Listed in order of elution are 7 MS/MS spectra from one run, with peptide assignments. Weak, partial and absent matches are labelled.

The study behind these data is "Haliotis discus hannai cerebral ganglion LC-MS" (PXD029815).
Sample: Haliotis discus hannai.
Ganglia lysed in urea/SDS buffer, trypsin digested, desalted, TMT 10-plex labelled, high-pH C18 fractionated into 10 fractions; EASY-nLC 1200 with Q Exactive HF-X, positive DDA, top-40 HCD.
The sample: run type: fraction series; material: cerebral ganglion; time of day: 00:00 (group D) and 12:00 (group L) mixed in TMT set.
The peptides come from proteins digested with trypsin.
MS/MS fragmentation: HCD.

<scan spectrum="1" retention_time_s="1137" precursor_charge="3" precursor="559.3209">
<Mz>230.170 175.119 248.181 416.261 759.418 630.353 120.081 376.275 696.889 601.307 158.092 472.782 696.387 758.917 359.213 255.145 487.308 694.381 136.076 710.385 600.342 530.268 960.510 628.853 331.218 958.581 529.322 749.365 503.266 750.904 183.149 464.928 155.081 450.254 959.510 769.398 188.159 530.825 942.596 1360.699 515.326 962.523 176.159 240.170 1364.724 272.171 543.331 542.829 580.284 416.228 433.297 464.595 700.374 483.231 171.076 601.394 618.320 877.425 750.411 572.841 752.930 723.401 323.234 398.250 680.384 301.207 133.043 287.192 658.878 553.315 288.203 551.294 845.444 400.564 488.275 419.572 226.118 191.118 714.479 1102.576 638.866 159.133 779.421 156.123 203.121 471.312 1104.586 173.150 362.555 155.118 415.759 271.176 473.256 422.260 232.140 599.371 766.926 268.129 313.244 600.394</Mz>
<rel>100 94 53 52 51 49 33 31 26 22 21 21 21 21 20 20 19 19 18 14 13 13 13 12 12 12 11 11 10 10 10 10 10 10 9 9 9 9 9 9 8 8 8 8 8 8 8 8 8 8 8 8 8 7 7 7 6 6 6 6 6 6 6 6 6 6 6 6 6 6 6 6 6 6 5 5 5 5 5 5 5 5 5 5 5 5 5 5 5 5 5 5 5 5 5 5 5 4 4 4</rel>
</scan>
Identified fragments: {"y1-NH3": 158.092, "y1": 175.119, "intact tag": 230.170, "y2-NH3": 271.176, "y2": 288.203, "a1": 331.218, "b1": 359.213, "y3-H2O": 398.250, "b3++": 415.759, "y3": 416.261, "b4++": 472.782, "b2": 473.256, "b5++": 529.322, "p-NH3+++": 553.315, "b6++": 572.841, "y5": 618.320, "b7++": 630.353, "y9++": 658.878, "b8++": 694.381, "y7": 845.444}
Peptide matches:
1. [TMT6plex]-ENK[TMT6plex]NLSDQLR selected as M+1 [0.90]

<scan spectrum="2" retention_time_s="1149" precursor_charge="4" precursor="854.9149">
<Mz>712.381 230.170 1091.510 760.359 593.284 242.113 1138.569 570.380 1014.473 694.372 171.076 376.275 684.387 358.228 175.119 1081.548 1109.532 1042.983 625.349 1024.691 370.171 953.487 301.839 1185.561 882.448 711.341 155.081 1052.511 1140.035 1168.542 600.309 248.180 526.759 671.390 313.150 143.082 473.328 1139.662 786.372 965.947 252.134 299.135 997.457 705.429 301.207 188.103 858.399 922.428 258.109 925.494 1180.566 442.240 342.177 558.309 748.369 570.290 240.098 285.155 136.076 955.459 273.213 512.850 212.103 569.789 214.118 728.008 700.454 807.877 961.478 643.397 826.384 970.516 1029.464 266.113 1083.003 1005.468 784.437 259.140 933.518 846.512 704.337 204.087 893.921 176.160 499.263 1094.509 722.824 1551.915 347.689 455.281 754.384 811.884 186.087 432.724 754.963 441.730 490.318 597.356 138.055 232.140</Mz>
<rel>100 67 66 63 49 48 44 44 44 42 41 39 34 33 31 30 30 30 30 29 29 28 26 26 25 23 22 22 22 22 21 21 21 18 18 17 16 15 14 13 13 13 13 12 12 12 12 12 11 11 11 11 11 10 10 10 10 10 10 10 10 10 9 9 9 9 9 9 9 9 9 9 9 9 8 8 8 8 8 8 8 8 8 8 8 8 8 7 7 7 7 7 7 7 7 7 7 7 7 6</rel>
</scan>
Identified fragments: {"P[Oxidation]G-CO internal": 143.082, "GP internal": 155.081, "P[Oxidation]G internal": 171.076, "y1": 175.119, "QG internal": 186.087, "intact tag": 230.170, "y2": 232.140, "P[Oxidation]GS-H2O internal": 240.098, "P[Oxidation]GA internal": 242.113, "GPP internal": 252.134, "P[Oxidation]GS internal": 258.109, "a1": 273.213, "GPSG internal": 299.135, "b1": 301.207, "PSGA internal": 313.150, "b2": 358.228, "P[Oxidation]GAQ internal": 370.171, "y4": 442.240, "b3": 455.281, "y5": 499.263, "y12++": 593.284, "a5": 597.356, "y6": 600.309, "b5": 625.349, "a6": 684.387, "b6-H2O": 694.372, "y7-H2O": 711.341, "b6": 712.381, "y15++": 722.824, "y24+++": 728.008, "y25+++": 760.359, "y8": 786.372, "y17++": 807.877, "y18++": 858.399, "b8": 882.448, "y19++": 893.921, "y20++": 922.428, "a9": 925.494, "b9": 953.487, "y21++": 965.947, "y22-H2O++": 1005.468, "y22++": 1014.473, "y23++": 1042.983, "b10": 1081.548, "y24-NH3++": 1083.003, "y24++": 1091.510, "b11": 1138.569, "y25++": 1140.035, "y26++": 1168.542, "y12": 1185.561}
Peptide matches:
1. [TMT6plex]-AGPP[Oxidation]GSP[Oxidation]GAQGPPGPSGATGLSGDGGERGETGPP[Oxidation]GR [0.70]
2. something unlisted [0.30]

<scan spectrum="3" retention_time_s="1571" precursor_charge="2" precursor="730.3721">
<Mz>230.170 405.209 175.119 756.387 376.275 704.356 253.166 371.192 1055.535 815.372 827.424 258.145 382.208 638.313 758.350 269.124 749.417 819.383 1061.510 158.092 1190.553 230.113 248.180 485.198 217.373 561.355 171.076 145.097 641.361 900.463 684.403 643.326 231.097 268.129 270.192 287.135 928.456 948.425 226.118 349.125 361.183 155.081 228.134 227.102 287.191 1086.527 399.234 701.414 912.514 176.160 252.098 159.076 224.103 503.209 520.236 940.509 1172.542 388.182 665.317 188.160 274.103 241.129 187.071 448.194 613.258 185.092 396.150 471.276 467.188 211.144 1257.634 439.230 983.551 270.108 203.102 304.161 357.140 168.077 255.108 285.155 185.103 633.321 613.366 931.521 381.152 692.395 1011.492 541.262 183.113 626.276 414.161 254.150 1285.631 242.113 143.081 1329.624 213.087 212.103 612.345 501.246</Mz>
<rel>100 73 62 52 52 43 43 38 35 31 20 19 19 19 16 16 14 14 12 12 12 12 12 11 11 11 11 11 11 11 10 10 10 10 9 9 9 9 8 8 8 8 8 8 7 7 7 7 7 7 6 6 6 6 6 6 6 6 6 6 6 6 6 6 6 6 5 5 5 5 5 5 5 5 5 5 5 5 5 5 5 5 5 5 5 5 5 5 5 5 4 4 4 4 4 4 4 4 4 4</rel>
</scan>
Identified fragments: {"y1-NH3": 158.092, "DA-CO internal": 159.076, "y1": 175.119, "DA internal": 187.071, "TE-CO internal": 203.102, "TE-H2O internal": 213.087, "TE internal": 231.097, "b2-NH3": 253.166, "b2": 270.192, "y2-NH3": 287.135, "y2": 304.161, "b3-NH3": 382.208, "y3-NH3": 388.182, "b3": 399.234, "y3": 405.209, "y4-NH3": 503.209, "y4": 520.236, "a5": 613.366, "y5": 633.321, "b5": 641.361, "y11-NH3++": 665.317, "y6": 704.356, "b6": 756.387, "y7": 819.383, "b7": 827.424, "a8": 912.514, "b8": 940.509, "y8": 948.425, "b9": 1055.535, "y9": 1061.510, "y10-H2O": 1172.542, "y10": 1190.553, "a11": 1257.634, "b11": 1285.631, "y11-NH3": 1329.624}
Peptide matches:
1. IRELEDALDTER [0.99]

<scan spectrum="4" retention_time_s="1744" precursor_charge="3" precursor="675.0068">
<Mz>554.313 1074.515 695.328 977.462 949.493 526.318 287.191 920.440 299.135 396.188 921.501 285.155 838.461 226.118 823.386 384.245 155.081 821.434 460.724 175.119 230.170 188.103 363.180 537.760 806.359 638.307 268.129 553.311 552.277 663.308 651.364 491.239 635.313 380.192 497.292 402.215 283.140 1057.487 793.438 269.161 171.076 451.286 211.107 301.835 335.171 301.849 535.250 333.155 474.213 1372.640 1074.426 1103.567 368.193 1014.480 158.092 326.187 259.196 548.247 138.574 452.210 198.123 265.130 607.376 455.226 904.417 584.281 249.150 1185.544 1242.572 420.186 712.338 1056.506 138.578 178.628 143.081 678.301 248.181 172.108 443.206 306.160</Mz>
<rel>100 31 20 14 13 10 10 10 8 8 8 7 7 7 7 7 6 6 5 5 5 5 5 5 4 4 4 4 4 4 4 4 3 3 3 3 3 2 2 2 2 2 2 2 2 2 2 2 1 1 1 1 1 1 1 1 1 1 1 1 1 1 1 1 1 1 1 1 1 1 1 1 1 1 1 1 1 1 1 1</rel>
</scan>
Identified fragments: {"P[Oxidation]G-CO internal": 143.081, "GP internal": 155.081, "y1-NH3": 158.092, "P[Oxidation]G internal": 171.076, "y1": 175.119, "QP-CO internal": 198.123, "PP[Oxidation] internal": 211.107, "QP internal": 226.118, "intact tag": 230.170, "a1": 259.196, "PP[Oxidation]G internal": 268.129, "GQP internal": 283.140, "b1": 287.191, "P[Oxidation]GQ internal": 299.135, "y2": 306.160, "QGF internal": 333.155, "y3": 363.180, "QPGP internal": 380.192, "b2": 384.245, "PP[Oxidation]GQ internal": 396.188, "y8-NH3++": 452.210, "y8++": 460.724, "y4-NH3": 474.213, "y4": 491.239, "b3": 497.292, "a4": 526.318, "PP[Oxidation]GPP[Oxidation]G internal": 535.250, "y10++": 537.760, "b4": 554.313, "PGPQGF internal": 584.281, "y5": 638.307, "b5": 651.364, "y6-NH3": 678.301, "y6": 695.328, "a7": 793.438, "y7-NH3": 806.359, "b7": 821.434, "y7": 823.386, "y8": 920.440, "a8": 921.501, "b8": 949.493, "y9": 977.462, "y10-NH3": 1057.487, "y10": 1074.515, "b10": 1103.567, "y11-NH3": 1185.544, "y12-NH3": 1242.572, "y13": 1372.640}
Peptide matches:
1. [TMT6plex]-GPP[Oxidation]GPP[Oxidation]GQPGPQGFQGMR [0.75]
2. something unlisted [0.25]

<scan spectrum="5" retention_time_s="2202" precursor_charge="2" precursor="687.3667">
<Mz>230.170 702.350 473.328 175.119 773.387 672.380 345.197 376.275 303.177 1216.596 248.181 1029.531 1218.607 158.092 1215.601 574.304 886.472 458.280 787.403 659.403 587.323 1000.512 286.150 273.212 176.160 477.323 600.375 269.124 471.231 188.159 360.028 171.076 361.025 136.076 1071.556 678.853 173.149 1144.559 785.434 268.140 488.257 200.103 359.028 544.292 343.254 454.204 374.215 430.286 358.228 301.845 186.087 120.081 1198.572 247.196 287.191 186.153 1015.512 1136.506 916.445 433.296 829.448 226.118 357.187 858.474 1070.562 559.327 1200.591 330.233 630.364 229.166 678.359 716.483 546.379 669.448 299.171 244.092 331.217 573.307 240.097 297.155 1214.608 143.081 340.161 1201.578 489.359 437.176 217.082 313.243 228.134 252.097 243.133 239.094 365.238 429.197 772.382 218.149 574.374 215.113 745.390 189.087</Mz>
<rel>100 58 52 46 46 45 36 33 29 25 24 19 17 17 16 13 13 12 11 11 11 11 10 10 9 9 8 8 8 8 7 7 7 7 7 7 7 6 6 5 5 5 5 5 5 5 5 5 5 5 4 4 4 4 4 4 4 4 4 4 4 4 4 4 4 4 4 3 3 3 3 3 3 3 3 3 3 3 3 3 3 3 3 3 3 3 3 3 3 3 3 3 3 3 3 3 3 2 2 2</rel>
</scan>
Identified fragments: {"y1-NH3": 158.092, "y1": 175.119, "NA internal": 186.087, "AQ internal": 200.103, "IN internal": 228.134, "intact tag": 230.170, "LE internal": 243.133, "y2-NH3": 286.150, "AIN internal": 299.171, "y2": 303.177, "b1": 345.197, "y3-NH3": 357.187, "y3": 374.215, "LEDA internal": 429.197, "a2": 430.286, "b2": 458.280, "y4-NH3": 471.231, "y4": 488.257, "a3": 559.327, "b3": 587.323, "y6": 672.380, "p-H2O++": 678.359, "p-NH3++": 678.853, "b4": 702.350, "a5": 745.390, "b5": 773.387, "y7": 787.403, "a6": 858.474, "b6": 886.472, "y8": 916.445, "b7": 1000.512, "y9": 1029.531, "b8": 1071.556}
Peptide matches:
1. [TMT6plex]-DLEDAINAQR [0.99]

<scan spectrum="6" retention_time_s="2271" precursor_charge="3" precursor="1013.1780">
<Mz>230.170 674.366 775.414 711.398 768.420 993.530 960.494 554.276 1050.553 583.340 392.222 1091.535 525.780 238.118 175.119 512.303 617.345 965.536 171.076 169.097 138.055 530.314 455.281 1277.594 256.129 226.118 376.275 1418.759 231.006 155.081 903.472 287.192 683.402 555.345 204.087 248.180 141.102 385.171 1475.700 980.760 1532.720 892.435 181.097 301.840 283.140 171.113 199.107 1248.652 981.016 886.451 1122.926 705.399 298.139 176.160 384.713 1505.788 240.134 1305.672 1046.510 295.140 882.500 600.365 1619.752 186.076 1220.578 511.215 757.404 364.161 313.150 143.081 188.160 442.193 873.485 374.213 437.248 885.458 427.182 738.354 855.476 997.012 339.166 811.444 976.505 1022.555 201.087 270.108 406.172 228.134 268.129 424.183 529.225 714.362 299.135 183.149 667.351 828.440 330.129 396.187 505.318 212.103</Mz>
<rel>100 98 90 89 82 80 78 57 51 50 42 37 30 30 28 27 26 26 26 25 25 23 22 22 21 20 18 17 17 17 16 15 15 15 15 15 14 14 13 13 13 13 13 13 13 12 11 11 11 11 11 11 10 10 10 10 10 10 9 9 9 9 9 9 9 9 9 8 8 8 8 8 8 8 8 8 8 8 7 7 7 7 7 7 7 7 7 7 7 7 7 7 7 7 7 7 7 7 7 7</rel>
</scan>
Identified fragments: {"PA-CO internal": 141.102, "GP internal": 155.081, "PA internal": 169.097, "GL internal": 171.113, "PT-H2O internal": 181.097, "PT internal": 199.107, "PQ internal": 226.118, "intact tag": 230.170, "GPT-H2O internal": 238.118, "GPT internal": 256.129, "QGP internal": 283.140, "b1": 287.192, "GPTG internal": 313.150, "y1": 376.275, "PTGE internal": 385.171, "b3": 455.281, "b4": 512.303, "y3": 530.314, "a5": 555.345, "b5": 583.340, "y4": 617.345, "y5": 674.366, "a6": 683.402, "b6": 711.398, "y13++": 738.354, "y6-H2O": 757.404, "b7": 768.420, "y6": 775.414, "y7-H2O": 885.458, "y7-NH3": 886.451, "y7": 903.472, "y8": 960.494, "a9": 965.536, "b9-NH3": 976.505, "b9": 993.530, "a10": 1022.555, "b10": 1050.553, "y9": 1091.535, "y10": 1220.578, "b12": 1248.652, "y11": 1277.594, "b13": 1305.672, "b14": 1418.759, "y13": 1475.700, "b15": 1505.788, "y14": 1532.720, "y15": 1619.752}
Peptide matches:
1. [TMT6plex]-GPAGAQGPQGPTGLSGPTGEMGQTGSD[Dehydrated]GK[TMT6plex] [0.85]
2. something unlisted [0.15]

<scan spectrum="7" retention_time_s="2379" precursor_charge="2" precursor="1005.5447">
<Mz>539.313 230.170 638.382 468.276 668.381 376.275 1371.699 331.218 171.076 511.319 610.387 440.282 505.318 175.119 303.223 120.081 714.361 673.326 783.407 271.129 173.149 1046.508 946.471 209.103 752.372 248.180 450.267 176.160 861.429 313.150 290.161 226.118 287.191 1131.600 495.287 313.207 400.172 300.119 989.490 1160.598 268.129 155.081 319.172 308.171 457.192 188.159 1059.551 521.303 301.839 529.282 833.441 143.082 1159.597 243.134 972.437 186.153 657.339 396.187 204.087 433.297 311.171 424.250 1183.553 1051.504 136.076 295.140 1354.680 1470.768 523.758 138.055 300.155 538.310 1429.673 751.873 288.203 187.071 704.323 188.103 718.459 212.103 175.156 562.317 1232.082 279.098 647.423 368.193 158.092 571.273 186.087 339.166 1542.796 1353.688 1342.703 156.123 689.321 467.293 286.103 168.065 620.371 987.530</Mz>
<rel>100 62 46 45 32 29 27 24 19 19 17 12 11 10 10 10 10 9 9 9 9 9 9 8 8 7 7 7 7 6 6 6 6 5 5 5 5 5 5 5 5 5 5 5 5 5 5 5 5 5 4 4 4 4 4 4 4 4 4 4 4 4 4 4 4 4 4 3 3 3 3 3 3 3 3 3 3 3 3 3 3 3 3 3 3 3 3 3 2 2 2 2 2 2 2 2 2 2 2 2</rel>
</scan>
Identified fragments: {"imm. Y": 136.076, "HA internal": 209.103, "PN internal": 212.103, "intact tag": 230.170, "YD internal": 279.098, "PNT-H2O internal": 295.140, "a1": 303.223, "HAV internal": 308.171, "VPN internal": 311.171, "PNT internal": 313.150, "b1": 331.218, "y1": 376.275, "a2": 440.282, "b2-H2O": 450.267, "b2": 468.276, "y2": 505.318, "a3": 511.319, "b3-H2O": 521.303, "b3": 539.313, "a4": 610.387, "b4-H2O": 620.371, "b4": 638.382, "y3": 668.381, "PNTLYD internal": 704.323, "y4": 783.407, "y5": 946.471, "y6": 1059.551, "y7": 1160.598, "y9-H2O": 1353.688, "y9-NH3": 1354.680, "y9": 1371.699, "y10": 1470.768}
Peptide matches:
1. [TMT6plex]-THAVPNTLYDYEK[TMT6plex] selected as M+1 [0.99]